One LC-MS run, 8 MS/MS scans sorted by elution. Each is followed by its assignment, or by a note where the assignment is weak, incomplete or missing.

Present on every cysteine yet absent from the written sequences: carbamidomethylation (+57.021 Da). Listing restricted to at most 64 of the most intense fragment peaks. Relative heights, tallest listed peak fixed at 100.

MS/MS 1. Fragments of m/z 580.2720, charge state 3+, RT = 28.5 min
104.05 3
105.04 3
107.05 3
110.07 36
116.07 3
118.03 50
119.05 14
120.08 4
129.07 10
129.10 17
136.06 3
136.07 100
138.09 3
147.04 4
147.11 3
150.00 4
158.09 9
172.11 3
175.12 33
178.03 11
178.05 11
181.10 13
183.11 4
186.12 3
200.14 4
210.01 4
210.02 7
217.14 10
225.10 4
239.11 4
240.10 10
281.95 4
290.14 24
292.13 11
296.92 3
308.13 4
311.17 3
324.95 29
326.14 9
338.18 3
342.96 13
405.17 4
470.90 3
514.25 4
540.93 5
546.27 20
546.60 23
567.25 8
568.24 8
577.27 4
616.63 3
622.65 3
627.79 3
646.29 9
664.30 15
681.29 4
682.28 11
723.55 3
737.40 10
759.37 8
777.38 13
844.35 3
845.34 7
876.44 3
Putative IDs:
  EQVTHSLVYNYN[Deamidated]DR (85%)
  none of these (15%)
Calculated mass: 1737.7958 Da; Error: -1.0 ppm
Peak annotations:
y1+	175.12
y2+	290.14
y3+	405.17
y4+	568.24
y5+	682.28
y6+	845.34
y1-NH3+	158.09
b2-H2O+	240.10
b5-H2O+	577.27
b6-H2O+	664.30
b7-H2O+	777.38
b8-H2O+	876.44
int. HS	225.10
int. TH	239.11
int. THS-H2O	308.13
int. THS	326.14
int. VTH	338.18
Imm-H	110.07
Imm-Y	136.07

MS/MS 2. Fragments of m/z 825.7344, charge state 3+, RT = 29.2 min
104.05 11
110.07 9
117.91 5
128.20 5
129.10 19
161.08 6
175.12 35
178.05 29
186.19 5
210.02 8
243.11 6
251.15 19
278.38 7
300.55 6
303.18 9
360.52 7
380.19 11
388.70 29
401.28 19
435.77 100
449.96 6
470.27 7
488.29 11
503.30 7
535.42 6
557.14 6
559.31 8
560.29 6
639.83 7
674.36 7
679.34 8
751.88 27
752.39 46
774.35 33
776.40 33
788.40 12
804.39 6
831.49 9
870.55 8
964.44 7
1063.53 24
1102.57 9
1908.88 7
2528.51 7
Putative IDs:
  CRATVGEVGNAEQSNINWGKAGR picked at isotope +1 (90%)
Calculated mass: 2473.1881 Da
Peak annotations:
y1+	175.12
y3+	303.18
y5+	488.29
y6+	674.36
y7+	788.40
y10+	1102.57
b7+	774.35

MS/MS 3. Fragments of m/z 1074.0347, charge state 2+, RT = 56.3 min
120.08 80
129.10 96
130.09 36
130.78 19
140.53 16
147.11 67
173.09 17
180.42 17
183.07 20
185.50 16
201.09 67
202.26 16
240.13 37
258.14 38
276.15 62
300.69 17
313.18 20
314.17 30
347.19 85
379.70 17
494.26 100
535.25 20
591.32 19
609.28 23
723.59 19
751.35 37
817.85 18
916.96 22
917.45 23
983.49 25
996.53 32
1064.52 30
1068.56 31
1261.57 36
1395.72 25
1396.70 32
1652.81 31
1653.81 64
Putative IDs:
  EALVNIRAEAGGVDAADFAEK picked at isotope +1 (90%)
  EALVN[Deamidated]IRAEAGGVDAADFAEK (5%)
The extra dalton could be deamidation or an isotope peak.
Calculated mass: 2145.0702 Da
Peak annotations for the leading candidate:
y1+	147.11
y2+	276.15
y3+	347.19
y4+	494.26
y5+	609.28
y7+	751.35
y18++	916.96
b2+	201.09
b3+	314.17
b9+	996.53
b12++	591.32
b14+	1395.72
b17+	1652.81
y1-H2O+	129.10
y1-NH3+	130.09
y2-H2O+	258.14
y13-H2O+	1261.57
b2-H2O+	183.07
a2+	173.09
p-H2O++	1064.52
Imm-F	120.08
b17+ M+1	1653.81

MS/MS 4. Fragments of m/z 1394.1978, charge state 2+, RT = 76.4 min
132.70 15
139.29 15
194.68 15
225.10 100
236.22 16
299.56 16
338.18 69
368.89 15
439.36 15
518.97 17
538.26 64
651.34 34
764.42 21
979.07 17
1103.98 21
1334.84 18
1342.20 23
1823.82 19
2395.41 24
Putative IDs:
  SHIAEILQQEGFITGWKTEDAEVGK picked at isotope +1 (60%)
  none of these (40%)
Peak annotations:
b2+	225.10
b3+	338.18
b5+	538.26
b6+	651.34
b7+	764.42

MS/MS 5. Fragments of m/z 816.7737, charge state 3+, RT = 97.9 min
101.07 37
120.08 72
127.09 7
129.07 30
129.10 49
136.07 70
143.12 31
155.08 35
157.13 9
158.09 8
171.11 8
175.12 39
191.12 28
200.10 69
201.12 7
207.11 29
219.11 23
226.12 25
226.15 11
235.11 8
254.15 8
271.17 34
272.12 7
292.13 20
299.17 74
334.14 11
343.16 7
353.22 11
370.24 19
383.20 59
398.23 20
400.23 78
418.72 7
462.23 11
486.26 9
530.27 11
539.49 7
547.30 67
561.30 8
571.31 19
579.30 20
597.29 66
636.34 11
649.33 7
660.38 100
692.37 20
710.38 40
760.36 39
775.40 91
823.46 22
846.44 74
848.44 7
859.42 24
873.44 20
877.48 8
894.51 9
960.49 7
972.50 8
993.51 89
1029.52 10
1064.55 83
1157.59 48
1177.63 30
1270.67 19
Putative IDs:
  GAAVVYPKDAGQILAFADIFPGAR picked at isotope +1 (99%)
Calculated mass: 2446.3009 Da
Peak annotations:
y1+	175.12
y4+	400.23
y5+	547.30
y6+	660.38
y7+	775.40
y8+	846.44
y9+	993.51
y10+	1064.55
y11+	1177.63
b2+	129.07
b3+	200.10
b4+	299.17
b5+	398.23
b6+	561.30
b10+	972.50
b11+	1029.52
b12+	1157.59
b12++	579.30
b13+	1270.67
b14++	692.37
y1-NH3+	158.09
y4-NH3+	383.20
y5-NH3+	530.27
a2+	101.07
a4+	271.17
a5+	370.24
int. PG-CO	127.09
int. AV-CO	143.12
int. PG	155.08
int. AV	171.11
int. AF-CO	191.12
int. AF	219.11
int. PGA	226.12
int. PK	226.15
int. FAD	334.14
int. PKDAGQ	597.29
Imm-F	120.08
Imm-Y	136.07

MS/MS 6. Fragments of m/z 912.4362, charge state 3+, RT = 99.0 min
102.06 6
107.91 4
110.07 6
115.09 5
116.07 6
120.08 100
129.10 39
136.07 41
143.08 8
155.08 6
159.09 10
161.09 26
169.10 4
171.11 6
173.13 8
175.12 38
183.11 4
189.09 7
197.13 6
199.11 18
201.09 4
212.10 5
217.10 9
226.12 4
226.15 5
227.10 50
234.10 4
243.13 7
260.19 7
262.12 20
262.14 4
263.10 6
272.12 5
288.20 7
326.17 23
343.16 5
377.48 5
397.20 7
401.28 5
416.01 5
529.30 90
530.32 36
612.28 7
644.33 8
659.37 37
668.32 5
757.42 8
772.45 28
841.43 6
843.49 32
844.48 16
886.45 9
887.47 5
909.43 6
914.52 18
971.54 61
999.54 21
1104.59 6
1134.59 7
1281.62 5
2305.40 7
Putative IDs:
  FNPEVAAEATWEDFQLEIDPKER picked at isotope +1 (90%)
Calculated mass: 2733.2922 Da
Peak annotations:
y1+	175.12
y4+	529.30
y5+	644.33
y6+	757.42
y7+	886.45
y8+	999.54
b2+	262.12
int. AAE	272.12
int. PEV	326.17
int. AAEA	343.16
int. PEVA	397.20
Imm-E	102.06
Imm-F	120.08
Imm-W	159.09

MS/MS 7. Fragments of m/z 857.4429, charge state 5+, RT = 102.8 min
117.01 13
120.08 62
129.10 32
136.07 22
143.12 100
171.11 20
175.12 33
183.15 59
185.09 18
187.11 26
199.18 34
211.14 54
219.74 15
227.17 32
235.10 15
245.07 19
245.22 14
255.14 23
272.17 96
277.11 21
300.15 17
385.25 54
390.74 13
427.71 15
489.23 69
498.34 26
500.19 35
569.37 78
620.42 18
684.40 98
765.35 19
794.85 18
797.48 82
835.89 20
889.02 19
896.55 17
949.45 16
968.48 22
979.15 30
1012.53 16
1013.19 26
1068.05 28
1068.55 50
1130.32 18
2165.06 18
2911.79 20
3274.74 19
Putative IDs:
  LLPLSLDEVAEESGAKDEILPLYDFEPSAEDVLDALLPR picked at isotope +1 (60%)
  none of these (40%)
Peak annotations:
y1+	175.12
y2+	272.17
y3+	385.25
y4+	498.34
y5+	569.37
y6+	684.40
y7+	797.48
y8+	896.55
b2+	227.17
y2-NH3+	255.14
a2+	199.18
int. VA-CO	143.12
int. VA	171.11
int. LP-CO	183.15
int. PS	185.09
int. LP	211.14
int. DE	245.07
int. FE	277.11
int. EVA	300.15
int. PLYD	489.23
int. PSAED	500.19
Imm-F	120.08
Imm-Y	136.07

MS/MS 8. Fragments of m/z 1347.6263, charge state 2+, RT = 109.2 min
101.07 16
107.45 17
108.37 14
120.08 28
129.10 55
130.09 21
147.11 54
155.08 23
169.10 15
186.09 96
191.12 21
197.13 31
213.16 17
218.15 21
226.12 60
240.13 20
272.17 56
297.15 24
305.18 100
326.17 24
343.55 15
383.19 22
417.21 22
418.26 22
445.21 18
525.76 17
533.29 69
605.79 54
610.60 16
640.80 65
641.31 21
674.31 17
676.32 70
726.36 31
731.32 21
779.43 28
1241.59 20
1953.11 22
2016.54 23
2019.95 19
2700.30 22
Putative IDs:
  GQLTEYGLVAEEYGGDTMFVDISAK picked at isotope +1 (90%)
Calculated mass: 2692.2578 Da
Peak annotations:
y1+	147.11
y2+	218.15
y3+	305.18
y4+	418.26
y5+	533.29
y7+	779.43
b2+	186.09
y1-H2O+	129.10
y1-NH3+	130.09
b4-NH3+	383.19
b6-H2O+	674.31
Imm-Q	101.07
Imm-F	120.08

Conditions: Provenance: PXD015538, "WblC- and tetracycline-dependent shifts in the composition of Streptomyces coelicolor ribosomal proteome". Source species: Streptomyces coelicolor A3(2). The sample: strain: A3(2); material: 70S ribosome fraction; genotype: wild type; treatment: untreated. Enzyme: trypsin. Spectra were acquired by HCD fragmentation; the instrument was Q Exactive.